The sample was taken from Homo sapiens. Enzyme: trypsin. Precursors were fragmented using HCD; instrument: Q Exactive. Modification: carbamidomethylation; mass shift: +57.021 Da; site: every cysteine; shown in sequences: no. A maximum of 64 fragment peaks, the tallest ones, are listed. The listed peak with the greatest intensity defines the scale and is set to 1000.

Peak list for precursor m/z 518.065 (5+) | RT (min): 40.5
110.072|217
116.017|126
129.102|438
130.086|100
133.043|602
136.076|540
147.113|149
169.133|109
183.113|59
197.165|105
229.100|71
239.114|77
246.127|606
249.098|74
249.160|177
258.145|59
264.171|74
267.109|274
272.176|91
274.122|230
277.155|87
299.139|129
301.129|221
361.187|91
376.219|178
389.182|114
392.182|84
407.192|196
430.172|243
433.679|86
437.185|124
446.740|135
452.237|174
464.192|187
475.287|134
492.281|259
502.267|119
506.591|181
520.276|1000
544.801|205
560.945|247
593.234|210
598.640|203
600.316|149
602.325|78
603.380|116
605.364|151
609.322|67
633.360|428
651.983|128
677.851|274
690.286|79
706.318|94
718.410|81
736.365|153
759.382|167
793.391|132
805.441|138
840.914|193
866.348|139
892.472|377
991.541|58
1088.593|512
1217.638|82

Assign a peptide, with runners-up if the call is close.
KYDLLCLYYHEPVSSDKVTQK (99%)

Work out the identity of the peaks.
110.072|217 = H immonium
116.017|126 = n/a
129.102|438 = y1-H2O
130.086|100 = y1-NH3
133.043|602 = C(cam) immonium
136.076|540 = Y immonium
147.113|149 = y1
169.133|109 = n/a
183.113|59 = n/a
197.165|105 = n/a
229.100|71 = n/a
239.114|77 = int HE-CO
246.127|606 = int LC-CO
249.098|74 = int HE-H2O
249.160|177 = int LY-CO
258.145|59 = y2-NH3
264.171|74 = a2
267.109|274 = int HE
272.176|91 = n/a
274.122|230 = int LC
277.155|87 = int LY
299.139|129 = n/a
301.129|221 = int YH
361.187|91 = n/a
376.219|178 = y3
389.182|114 = b3-H2O
392.182|84 = int YDL
407.192|196 = b3
430.172|243 = int YHE
433.679|86 = n/a
437.185|124 = int CLY
446.740|135 = y8^2+
452.237|174 = y12^3+
464.192|187 = int YYH
475.287|134 = y4
492.281|259 = a4
502.267|119 = b4-H2O
506.591|181 = y13^3+
520.276|1000 = b4
544.801|205 = y10^2+
560.945|247 = y14^3+
593.234|210 = int YYHE
598.640|203 = y15^3+
600.316|149 = y11-H2O^2+
602.325|78 = n/a
603.380|116 = y5
605.364|151 = a5
609.322|67 = y11^2+
633.360|428 = b5
651.983|128 = y16^3+
677.851|274 = y12^2+
690.286|79 = n/a
706.318|94 = n/a
718.410|81 = y6
736.365|153 = n/a
759.382|167 = y13^2+
793.391|132 = b6
805.441|138 = y7
840.914|193 = y14^2+
866.348|139 = n/a
892.472|377 = y8
991.541|58 = y9
1088.593|512 = y10
1217.638|82 = y11

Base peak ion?
The ion b4 accounts for m/z 520.276: the first 4 residues (KYDL), charge 1+.

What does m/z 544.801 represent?
The m/z 544.801 peak is y10^2+, meaning the last 10 residues (PVSSDKVTQK), charge 2+.